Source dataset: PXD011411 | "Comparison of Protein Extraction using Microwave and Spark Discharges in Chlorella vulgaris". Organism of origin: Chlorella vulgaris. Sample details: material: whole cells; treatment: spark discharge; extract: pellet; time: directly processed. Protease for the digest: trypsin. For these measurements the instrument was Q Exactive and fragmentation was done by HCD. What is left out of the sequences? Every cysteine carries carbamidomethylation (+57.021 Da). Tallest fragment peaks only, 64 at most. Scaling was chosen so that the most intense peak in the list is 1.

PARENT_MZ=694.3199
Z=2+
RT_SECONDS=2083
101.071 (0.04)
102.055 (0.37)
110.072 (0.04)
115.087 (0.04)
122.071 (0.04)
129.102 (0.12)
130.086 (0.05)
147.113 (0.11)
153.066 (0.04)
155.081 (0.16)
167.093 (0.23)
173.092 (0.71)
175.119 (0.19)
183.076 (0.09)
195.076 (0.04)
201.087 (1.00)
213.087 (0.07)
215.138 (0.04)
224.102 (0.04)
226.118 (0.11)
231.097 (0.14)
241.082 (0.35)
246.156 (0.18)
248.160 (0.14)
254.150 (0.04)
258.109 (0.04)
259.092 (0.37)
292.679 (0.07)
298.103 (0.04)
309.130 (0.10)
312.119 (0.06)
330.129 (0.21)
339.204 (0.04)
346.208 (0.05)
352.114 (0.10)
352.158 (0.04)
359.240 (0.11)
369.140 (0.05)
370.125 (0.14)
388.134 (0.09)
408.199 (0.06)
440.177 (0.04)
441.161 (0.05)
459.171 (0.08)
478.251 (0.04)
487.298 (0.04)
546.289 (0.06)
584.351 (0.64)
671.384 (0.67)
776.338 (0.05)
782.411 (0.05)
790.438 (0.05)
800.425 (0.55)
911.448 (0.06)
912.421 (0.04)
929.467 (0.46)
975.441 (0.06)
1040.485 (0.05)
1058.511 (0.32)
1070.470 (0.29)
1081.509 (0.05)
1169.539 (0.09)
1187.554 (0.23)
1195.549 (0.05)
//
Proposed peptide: AEEEEESPQLAR - 99%
Formula: C56H90N16O25
Mass error: -0.8 ppm
Source protein: Uncharacterized protein (D9Q98_002137, A0A9D4YZZ4)
Neutral mass: 1386.625 Da
Order not shown by the fragments: A1-E2
Assigned peaks: Q immonium = 101.071 | E immonium = 102.055 | a2 = 173.092 | y1 = 175.119 | b2-H2O = 183.076 | b2 = 201.087 | int(PQ) = 226.118 | int(EE-CO) = 231.097 | int(EE-H2O) = 241.082 | y2 = 246.156 | int(EE) = 259.092 | b3-H2O = 312.119 | b3 = 330.129 | int(PQL) = 339.204 | y3 = 359.240 | int(EEE-H2O) = 370.125 | int(EEE) = 388.134 | b4-H2O = 441.161 | b4 = 459.171 | y4 = 487.298 | y5 = 584.351 | y6 = 671.384 | y7-H2O = 782.411 | y7 = 800.425 | y8 = 929.467 | y9 = 1058.511 | y10-H2O = 1169.539 | y10 = 1187.554